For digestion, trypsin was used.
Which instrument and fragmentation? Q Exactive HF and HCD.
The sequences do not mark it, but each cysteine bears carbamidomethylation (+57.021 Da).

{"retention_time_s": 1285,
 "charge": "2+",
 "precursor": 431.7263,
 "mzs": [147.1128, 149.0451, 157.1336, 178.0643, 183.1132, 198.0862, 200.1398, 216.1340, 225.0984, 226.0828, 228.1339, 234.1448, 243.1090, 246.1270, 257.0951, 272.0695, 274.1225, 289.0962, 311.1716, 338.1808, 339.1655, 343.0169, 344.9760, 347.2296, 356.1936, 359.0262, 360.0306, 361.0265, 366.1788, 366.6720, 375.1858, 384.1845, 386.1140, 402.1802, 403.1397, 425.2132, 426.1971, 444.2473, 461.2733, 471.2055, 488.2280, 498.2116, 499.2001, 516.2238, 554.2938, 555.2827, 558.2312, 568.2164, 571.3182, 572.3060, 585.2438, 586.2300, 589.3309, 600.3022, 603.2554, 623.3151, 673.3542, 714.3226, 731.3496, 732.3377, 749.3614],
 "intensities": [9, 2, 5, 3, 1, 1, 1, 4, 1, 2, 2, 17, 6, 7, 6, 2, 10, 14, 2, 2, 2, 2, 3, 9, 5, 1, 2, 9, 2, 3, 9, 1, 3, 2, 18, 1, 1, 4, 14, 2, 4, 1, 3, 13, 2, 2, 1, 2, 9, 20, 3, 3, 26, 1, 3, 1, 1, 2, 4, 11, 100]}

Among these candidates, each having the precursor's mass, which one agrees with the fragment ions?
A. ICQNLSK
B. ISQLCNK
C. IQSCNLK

The answer is A.

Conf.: firm, 99%
Ion assignments:
147.1128	y1
200.1398	internal NL-CO
216.1340	y2-H2O
228.1339	internal NL
234.1448	y2
243.1090	internal QN
246.1270	a2
274.1225	b2
289.0962	internal CQ
347.2296	y3
356.1936	internal QNL
366.1788	y6-H2O++
366.6720	y6-NH3++
375.1858	y6++
402.1802	b3
403.1397	internal CQN
444.2473	y4-NH3
461.2733	y4
488.2280	a4
498.2116	b4-H2O
499.2001	b4-NH3
516.2238	b4
571.3182	y5-H2O
572.3060	y5-NH3
589.3309	y5
731.3496	y6-H2O
732.3377	y6-NH3
749.3614	y6